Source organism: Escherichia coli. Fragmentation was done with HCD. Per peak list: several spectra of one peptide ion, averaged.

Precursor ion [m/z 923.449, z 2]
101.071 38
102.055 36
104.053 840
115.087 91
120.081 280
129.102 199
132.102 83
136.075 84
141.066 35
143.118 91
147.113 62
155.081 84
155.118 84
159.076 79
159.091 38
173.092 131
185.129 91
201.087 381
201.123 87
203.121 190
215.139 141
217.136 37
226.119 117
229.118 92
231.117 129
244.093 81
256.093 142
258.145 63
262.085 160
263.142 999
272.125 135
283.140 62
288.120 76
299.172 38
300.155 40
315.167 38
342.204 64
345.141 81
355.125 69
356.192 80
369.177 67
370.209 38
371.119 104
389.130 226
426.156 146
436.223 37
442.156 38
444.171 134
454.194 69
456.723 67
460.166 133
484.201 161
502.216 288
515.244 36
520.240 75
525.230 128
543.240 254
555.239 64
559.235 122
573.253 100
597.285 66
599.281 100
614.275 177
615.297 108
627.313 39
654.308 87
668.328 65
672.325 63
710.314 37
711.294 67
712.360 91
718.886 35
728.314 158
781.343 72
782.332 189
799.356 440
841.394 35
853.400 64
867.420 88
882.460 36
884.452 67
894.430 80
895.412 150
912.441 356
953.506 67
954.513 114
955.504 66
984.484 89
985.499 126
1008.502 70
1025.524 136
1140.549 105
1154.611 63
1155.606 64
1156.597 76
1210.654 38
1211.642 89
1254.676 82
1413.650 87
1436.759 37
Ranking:
1. AEAGDVANAILDGTDAVML	0.99
PTMs: none | Chemical formula: C77H128N20O30S | Calculated mass: 1844.8826 Da | Intensity explained: 58% | Bond coverage: 13 of 18 | Protein match: Pyruvate kinase I (pykF, P0AD61) | Residues: 293-311 | Order taken from the database: A1-E2, G4-D5, G13-D15, A16-V17
What each peak is:
102.055	E immonium
104.053	M immonium
132.102	y1+
141.066	internal GT-H2O
159.076	internal GT
173.092	a2+
185.129	internal AI
201.087	b2+
201.123	internal LD-CO
203.121	internal VM-CO
229.118	internal LD
231.117	internal VM
244.093	internal AGD
263.142	y2+
272.125	b3+
288.120	internal TDA
299.172	internal NAI
342.204	internal ILD
345.141	internal GTDA
356.192	internal VANA
370.209	internal ANAI
389.130	internal DGTD
426.156	b5-H2O+
444.171	b5+
515.244	a6+
525.230	b6-H2O+
543.240	b6+
614.275	b7+
710.314	b8-H2O+
711.294	b8-NH3+
728.314	b8+
781.343	b9-H2O+
782.332	b9-NH3+
799.356	b9+
884.452	a10+
894.430	b10-H2O+
895.412	b10-NH3+
912.441	b10+
1008.502	b11-NH3+
1025.524	b11+
1140.549	b12+
1413.650	b15+